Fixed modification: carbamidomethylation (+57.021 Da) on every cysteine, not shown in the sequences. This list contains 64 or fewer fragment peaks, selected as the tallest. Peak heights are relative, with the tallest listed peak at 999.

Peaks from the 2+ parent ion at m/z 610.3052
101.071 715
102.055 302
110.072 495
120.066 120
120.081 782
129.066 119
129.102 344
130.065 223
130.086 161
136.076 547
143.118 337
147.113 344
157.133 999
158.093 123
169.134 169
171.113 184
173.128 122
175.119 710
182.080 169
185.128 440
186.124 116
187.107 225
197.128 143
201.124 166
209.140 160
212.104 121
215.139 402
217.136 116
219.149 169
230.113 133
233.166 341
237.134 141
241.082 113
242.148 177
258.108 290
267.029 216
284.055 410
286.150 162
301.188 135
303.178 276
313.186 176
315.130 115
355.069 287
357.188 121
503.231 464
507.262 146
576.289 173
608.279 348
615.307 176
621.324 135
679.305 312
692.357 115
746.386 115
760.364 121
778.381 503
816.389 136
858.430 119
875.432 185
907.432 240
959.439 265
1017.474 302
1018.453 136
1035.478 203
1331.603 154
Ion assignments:
* 175.12 = y1
* 303.18 = y2
* 608.28 = y4
* 778.38 = y6
* 907.43 = y7
* 1035.48 = y8
* 185.13 = b2
* 313.19 = b3
* 158.09 = y1-NH3
* 286.15 = y2-NH3
* 503.23 = y3-H2O
* 760.36 = y6-H2O
* 1017.47 = y8-H2O
* 1018.45 = y8-NH3
* 157.13 = a2
* 315.13 = internal QEG
* 101.07 = imm(Q)
* 102.06 = imm(E)
Assignment: ALQEGISW[Dioxidation]QR [0.85]
Calculated mass: 1218.5993 Da
Matched intensity: 38%
Bonds covered: 6 of 9
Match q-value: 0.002
Species: Danio rerio

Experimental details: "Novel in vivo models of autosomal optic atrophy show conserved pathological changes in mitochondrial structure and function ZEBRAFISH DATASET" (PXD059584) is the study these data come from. The origin of the sample is Danio rerio. Sample conditions: material: larval heads. Digestion: trypsin. The mass spectrometer was Q Exactive. Fragment m/z values are singly charged equivalents where a charge could be assigned, and as recorded otherwise.